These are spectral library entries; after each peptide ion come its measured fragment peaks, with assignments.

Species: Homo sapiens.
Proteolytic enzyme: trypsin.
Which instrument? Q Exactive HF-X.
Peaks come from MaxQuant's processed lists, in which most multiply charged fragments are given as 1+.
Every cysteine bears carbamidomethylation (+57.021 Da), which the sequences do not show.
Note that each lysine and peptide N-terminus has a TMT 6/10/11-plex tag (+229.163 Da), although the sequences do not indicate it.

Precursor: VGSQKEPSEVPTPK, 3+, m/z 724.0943
2170.271/100 precursor
1400.779/52 b9
473.328/34 y2
671.429/33 y4
2015.154/33
1087.651/23 b6
230.170/23 intact tag
1499.847/21 b10
1372.785/15 a9
1059.657/9 a6
1471.854/8 a10
1383.792/7
2152.256/6
1083.624/6 y8
958.610/5 b5
329.239/4 b1
301.243/4 a1
376.276/4 y1
318.213/4
770.500/4 y5
1843.042/3
329.194/3
120.081/3
256.105/3
2127.246/3
1271.735/3 b8
691.890/2 b9-H2O++
1996.134/2
592.858/2 b7++
932.535/2
1243.741/2 a8
199.108/2 int. PT
799.457/2
175.119/2
173.150/2
785.968/2
248.070/2
627.403/2
1344.732/2
971.556/2
317.203/1
186.153/1
1246.661/1
315.203/1
314.135/1 int. EPS
601.351/1 b4
287.081/1
188.159/1
478.281/1
1171.616/1
1316.737/1
986.572/1 y7
574.376/1 y3
849.984/1
473.290/1 b3
405.417/1
405.436/1
Assignment confidence: 99%

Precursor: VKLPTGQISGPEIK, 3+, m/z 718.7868
1182.760/100 b7
2154.345/61 precursor
1154.766/52 a7
178.053/50
230.170/43 intact tag
376.275/42 y1
859.508/42 y6
1999.228/35
799.580/33 b3
715.455/31 y4
772.476/27 y5
1295.844/26 b8
489.360/23 y2
686.496/22 b2
1382.876/22 b9
1054.701/20 b6
636.392/19
771.585/17 a3
1071.729/17
619.366/15
2137.326/14
997.680/14 b5
1439.897/12 b10
1267.850/11 a8
1355.772/11 y11
210.025/9
329.238/8 b1
1981.205/8
644.463/8
618.402/8 y3
972.592/8 y7
1665.995/7 b12
377.238/7
490.322/6
969.685/6 a5
136.076/6
1364.864/6 b9-H2O
227.102/6 int. PE
531.379/5
301.243/5 a1
1421.888/5 b10-H2O
1027.644/5
284.124/5 int. GPE
591.370/4
1418.784/4
1157.671/4 y9
1826.113/4 y13
120.081/4
199.108/4 int. PT
658.501/4 a2
110.071/4
155.081/4 int. GP
101.071/4 imm. Q
173.150/4
175.119/3
297.157/3
371.156/3 int. SGPE
1354.882/3 a9
473.328/3
384.187/3 int. PTGQ
841.496/3 y6-H2O
330.270/3
600.391/3 y3-H2O
1637.998/3 a12
Assignment confidence: 99%